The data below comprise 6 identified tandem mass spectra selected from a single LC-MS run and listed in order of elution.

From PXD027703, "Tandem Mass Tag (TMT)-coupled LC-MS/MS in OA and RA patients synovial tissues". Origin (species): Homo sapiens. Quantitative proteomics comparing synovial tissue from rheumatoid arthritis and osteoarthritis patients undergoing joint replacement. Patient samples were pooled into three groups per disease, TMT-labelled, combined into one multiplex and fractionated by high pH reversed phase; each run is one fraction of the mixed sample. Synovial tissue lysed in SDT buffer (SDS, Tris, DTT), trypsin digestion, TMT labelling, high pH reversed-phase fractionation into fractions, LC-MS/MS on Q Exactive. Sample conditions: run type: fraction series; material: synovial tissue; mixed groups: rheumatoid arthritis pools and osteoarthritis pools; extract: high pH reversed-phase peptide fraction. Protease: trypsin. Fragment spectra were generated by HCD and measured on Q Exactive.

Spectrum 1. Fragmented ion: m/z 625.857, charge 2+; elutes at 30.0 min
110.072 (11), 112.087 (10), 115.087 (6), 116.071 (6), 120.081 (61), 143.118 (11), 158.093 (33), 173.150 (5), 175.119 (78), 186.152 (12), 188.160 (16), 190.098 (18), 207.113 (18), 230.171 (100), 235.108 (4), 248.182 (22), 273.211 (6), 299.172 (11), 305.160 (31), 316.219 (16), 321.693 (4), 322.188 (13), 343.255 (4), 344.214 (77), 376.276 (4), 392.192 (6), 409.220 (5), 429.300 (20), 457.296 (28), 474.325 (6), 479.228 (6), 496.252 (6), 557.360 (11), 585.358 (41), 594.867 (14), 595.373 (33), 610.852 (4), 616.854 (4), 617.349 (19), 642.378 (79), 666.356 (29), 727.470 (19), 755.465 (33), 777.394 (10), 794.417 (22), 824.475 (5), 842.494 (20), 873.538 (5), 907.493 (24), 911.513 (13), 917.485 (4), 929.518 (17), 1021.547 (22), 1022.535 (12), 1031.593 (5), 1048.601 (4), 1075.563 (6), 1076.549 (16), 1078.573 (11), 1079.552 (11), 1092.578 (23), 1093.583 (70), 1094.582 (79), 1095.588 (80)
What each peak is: 175.119 is y1 +R, 322.188 is y2 +F, 409.220 is y3 +S, 496.252 is y4 +S, 666.356 is y6 +GI, 794.417 is y7 +Q, 907.493 is y8 +L, 344.214 is b1 +(+229.16)-N, 457.296 is b2 +L, 585.358 is b3 +Q, 642.378 is b4 +G, 755.465 is b5 +I, 842.494 is b6 +S, 929.518 is b7 +S, 158.093 is y1-NH3, 305.160 is y2-NH3, 392.192 is y3-NH3, 479.228 is y4-NH3, 777.394 is y7-NH3, 911.513 is b7-H2O, 316.219 is a1, 429.300 is a2, 557.360 is a3, 727.470 is a5, 616.854 is parent-H2O²⁺, 617.349 is parent-NH3²⁺, 207.113 is int. SF-CO, 235.108 is int. SF, 299.172 is int. LQG, 112.087 is R-NH3 immonium, 120.081 is F immonium, 230.171 is tag ion
First choice: (+229.16)-NLQGISSFR
Assignment confidence: 99%
Other possibilities: none found

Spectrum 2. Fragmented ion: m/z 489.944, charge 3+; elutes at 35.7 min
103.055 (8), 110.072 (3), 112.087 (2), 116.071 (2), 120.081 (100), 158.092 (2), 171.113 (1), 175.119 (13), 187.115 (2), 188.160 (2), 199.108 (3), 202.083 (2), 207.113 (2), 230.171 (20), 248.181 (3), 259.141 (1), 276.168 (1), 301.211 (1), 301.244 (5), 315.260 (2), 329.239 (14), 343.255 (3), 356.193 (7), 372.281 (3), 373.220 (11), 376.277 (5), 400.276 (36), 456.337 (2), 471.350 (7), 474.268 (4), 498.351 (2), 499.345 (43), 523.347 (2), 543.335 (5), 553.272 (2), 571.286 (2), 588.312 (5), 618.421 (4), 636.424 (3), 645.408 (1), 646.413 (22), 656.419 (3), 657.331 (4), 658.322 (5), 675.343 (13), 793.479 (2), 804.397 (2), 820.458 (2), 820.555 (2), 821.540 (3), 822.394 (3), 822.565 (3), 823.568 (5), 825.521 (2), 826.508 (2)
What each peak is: 175.119 is y1 +R, 276.168 is y2 +T, 373.220 is y3 +P, 187.115 is y3²⁺, 474.268 is y4 +T, 588.312 is y5 +N, 675.343 is y6 +S, 329.239 is b1 +(+229.16)-V, 400.276 is b2 +A, 499.345 is b3 +V, 646.413 is b4 +F, 793.479 is b5 +F, 158.092 is y1-NH3, 259.141 is y2-NH3, 356.193 is y3-NH3, 571.286 is y5-NH3, 657.331 is y6-H2O, 658.322 is y6-NH3, 804.397 is y7-H2O, 301.244 is a1, 372.281 is a2, 471.350 is a3, 618.421 is a4, 171.113 is int. AV, 199.108 is int. TP, 202.083 is int. SN, 112.087 is R-NH3 immonium, 120.081 is F immonium, 230.171 is tag ion
First choice: (+229.16)-VAVFFSNTPTR
Assignment confidence: 99%
Other possibilities: none found

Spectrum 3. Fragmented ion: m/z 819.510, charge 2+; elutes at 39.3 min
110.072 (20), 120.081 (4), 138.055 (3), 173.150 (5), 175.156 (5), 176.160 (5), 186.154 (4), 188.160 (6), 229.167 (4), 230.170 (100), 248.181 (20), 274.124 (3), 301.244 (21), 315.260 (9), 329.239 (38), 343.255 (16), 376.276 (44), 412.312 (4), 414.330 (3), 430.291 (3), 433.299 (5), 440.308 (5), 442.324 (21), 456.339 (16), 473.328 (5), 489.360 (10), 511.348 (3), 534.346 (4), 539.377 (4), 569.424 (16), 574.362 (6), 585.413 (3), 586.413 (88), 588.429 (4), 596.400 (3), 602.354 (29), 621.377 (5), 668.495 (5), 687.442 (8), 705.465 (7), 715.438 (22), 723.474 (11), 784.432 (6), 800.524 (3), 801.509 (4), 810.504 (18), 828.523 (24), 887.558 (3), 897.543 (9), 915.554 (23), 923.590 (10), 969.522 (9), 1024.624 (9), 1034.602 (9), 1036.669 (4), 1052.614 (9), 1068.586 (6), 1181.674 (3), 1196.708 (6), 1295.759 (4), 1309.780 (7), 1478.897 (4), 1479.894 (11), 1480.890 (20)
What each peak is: 376.276 is y1 +K(+229.16), 489.360 is y2 +I, 586.413 is y3 +P, 723.474 is y4 +H, 810.504 is y5 +S, 923.590 is y6 +L, 1036.669 is y7 +I, 1196.708 is y8 +C(+57.02), 1309.780 is y9 +I, 329.239 is b1 +(+229.16)-V, 442.324 is b2 +I, 602.354 is b3 +C(+57.02), 715.438 is b4 +I, 828.523 is b5 +L, 915.554 is b6 +S, 1052.614 is b7 +H, 705.465 is y4-H2O, 897.543 is b6-H2O, 1034.602 is b7-H2O, 301.244 is a1, 414.330 is a2, 574.362 is a3, 687.442 is a4, 800.524 is a5, 887.558 is a6, 1024.624 is a7, 274.124 is int. IC(+57.02), 110.072 is H immonium, 230.170 is tag ion
First choice: (+229.16)-VIC(+57.02)ILSHPIK(+229.16)
Assignment confidence: 99%
Other possibilities: none found

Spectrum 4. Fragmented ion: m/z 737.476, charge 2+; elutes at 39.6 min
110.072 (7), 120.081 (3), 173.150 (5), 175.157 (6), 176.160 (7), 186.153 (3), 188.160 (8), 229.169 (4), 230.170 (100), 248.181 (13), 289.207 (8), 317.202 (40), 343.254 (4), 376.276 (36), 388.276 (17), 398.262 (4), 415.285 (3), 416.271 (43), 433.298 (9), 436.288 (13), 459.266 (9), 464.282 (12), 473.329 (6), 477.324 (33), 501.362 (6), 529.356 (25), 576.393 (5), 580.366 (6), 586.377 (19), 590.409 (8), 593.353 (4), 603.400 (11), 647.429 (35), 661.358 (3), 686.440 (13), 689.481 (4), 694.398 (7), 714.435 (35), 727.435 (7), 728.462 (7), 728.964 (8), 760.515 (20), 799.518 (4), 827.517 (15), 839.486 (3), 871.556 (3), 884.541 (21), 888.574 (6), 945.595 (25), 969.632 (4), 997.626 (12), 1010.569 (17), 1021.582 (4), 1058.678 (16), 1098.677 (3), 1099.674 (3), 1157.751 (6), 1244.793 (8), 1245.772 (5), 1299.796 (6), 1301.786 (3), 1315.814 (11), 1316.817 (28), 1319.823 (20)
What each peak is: 376.276 is y1 +K(+229.16), 477.324 is y2 +T, 590.409 is y3 +I, 647.429 is y4 +G, 760.515 is y5 +L, 888.574 is y6 +Q, 945.595 is y7 +G, 1058.678 is y8 +L, 1157.751 is y9 +V, 317.202 is b1 +(+229.16)-S, 416.271 is b2 +V, 529.356 is b3 +L, 586.377 is b4 +G, 714.435 is b5 +Q, 827.517 is b6 +L, 884.541 is b7 +G, 997.626 is b8 +I, 1098.677 is b9 +T, 398.262 is b2-H2O, 289.207 is a1, 388.276 is a2, 501.362 is a3, 686.440 is a5, 969.632 is a8, 728.964 is parent-NH3²⁺, 230.170 is tag ion, 1099.674 is b9+i
First choice: (+229.16)-SVLGQLGITK(+229.16)
Assignment confidence: 99%
Other possibilities: none found

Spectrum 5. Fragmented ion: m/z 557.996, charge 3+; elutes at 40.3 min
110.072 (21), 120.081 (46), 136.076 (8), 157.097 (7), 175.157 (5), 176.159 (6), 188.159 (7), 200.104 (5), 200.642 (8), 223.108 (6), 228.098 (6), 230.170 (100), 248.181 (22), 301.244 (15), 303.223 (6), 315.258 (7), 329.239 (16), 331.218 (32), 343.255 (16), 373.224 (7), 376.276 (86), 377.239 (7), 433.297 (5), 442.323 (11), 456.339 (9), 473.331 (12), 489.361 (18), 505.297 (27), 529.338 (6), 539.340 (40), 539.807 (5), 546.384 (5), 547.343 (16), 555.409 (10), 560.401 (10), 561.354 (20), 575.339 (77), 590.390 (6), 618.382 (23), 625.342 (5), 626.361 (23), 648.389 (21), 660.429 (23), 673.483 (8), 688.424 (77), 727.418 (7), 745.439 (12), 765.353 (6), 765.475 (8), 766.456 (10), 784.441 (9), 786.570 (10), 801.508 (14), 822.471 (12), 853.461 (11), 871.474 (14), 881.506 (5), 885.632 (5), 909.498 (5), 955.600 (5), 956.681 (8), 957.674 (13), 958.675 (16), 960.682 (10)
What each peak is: 376.276 is y1 +K(+229.16), 539.340 is y2 +Y, 727.418 is y4 +TS, 784.441 is y5 +G, 871.474 is y6 +S, 331.218 is b1 +(+229.16)-T, 575.339 is b3 +PF, 688.424 is b4 +L, 801.508 is b5 +L, 853.461 is y6-H2O, 303.223 is a1, 547.343 is a3, 660.429 is a4, 120.081 is F immonium, 136.076 is Y immonium, 230.170 is tag ion
First choice: (+229.16)-TPFLLSGTSYK(+229.16)
Assignment confidence: 99%
Other possibilities: none found

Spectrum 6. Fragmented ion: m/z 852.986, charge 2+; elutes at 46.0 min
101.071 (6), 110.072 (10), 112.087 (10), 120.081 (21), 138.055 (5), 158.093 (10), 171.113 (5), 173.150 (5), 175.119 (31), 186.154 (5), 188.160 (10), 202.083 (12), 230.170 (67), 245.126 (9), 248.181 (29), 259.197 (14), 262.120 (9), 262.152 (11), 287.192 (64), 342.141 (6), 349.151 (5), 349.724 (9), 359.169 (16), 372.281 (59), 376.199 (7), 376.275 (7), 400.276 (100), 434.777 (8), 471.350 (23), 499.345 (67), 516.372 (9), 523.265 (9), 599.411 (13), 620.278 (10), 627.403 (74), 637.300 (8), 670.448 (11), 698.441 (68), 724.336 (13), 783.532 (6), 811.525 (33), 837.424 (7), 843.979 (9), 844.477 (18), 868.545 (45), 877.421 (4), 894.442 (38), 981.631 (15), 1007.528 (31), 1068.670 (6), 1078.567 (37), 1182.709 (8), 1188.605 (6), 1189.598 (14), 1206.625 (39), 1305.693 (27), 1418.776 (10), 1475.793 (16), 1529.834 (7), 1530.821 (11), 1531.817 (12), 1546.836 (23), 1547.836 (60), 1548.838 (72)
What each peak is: 175.119 is y1 +R, 262.152 is y2 +S, 376.199 is y3 +N, 523.265 is y4 +F, 637.300 is y5 +N, 724.336 is y6 +S, 837.424 is y7 +L, 894.442 is y8 +G, 1007.528 is y9 +L, 1078.567 is y10 +A, 1206.625 is y11 +Q, 1305.693 is y12 +V, 1418.776 is y13 +L, 287.192 is b1 +(+229.16)-G, 400.276 is b2 +L, 499.345 is b3 +V, 627.403 is b4 +Q, 698.441 is b5 +A, 811.525 is b6 +L, 868.545 is b7 +G, 981.631 is b8 +L, 1068.670 is b9 +S, 1182.709 is b10 +N, 158.093 is y1-NH3, 245.126 is y2-NH3, 359.169 is y3-NH3, 620.278 is y5-NH3, 877.421 is y8-NH3, 1188.605 is y11-H2O, 1189.598 is y11-NH3, 259.197 is a1, 372.281 is a2, 471.350 is a3, 599.411 is a4, 670.448 is a5, 783.532 is a6, 843.979 is parent-H2O²⁺, 844.477 is parent-NH3²⁺, 171.113 is int. LG, 202.083 is int. SN, 262.120 is int. NF, 349.151 is int. SNF, 101.071 is Q immonium, 112.087 is R-NH3 immonium, 120.081 is F immonium, 230.170 is tag ion
First choice: (+229.16)-GLVQALGLSNFNSR
Assignment confidence: 99%
Other possibilities: none found